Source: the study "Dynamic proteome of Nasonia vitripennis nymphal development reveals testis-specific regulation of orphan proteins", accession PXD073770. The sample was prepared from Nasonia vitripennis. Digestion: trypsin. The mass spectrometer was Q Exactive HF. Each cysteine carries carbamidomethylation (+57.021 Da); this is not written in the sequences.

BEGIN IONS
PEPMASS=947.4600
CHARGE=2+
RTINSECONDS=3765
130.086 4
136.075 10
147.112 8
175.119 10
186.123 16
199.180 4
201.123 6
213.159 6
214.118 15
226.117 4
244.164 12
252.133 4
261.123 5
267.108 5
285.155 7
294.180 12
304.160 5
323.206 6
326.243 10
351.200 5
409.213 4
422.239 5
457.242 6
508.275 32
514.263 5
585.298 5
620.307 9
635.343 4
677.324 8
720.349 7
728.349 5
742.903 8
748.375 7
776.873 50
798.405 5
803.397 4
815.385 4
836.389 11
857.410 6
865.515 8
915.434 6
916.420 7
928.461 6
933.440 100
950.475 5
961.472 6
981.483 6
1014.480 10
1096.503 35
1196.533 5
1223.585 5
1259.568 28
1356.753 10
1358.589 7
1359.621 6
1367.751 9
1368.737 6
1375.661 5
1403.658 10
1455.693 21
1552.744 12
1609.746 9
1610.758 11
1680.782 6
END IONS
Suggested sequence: NVAGPPVYYPPGSGEFSR
Assignment confidence: 99%
Runners-up: none
Mods: none
Calculated mass: 1892.9057 Da
Mass error: -0.1 ppm
Matched intensity: 62%
Bonds covered: 10 of 17
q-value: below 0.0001
Fragment assignments: {"136.08": "Imm-Y", "175.12": "y1", "186.12": "a2", "214.12": "b2", "226.12": "internal AGP", "252.13": "internal GPP", "261.12": "internal YP", "285.16": "b3", "294.18": "internal PPV", "351.20": "internal GPPV", "409.21": "y3", "457.24": "internal PPVY", "620.31": "internal PPVYY", "635.34": "b7", "728.35": "y13++", "776.87": "y14++", "798.41": "b8", "836.39": "y8", "915.43": "y9-H2O", "916.42": "y9-NH3", "933.44": "y9", "961.47": "b9", "1096.50": "y10", "1259.57": "y11", "1455.69": "y13", "1552.74": "y14", "1609.75": "y15", "1610.76": "y15 iso1", "1680.78": "y16"}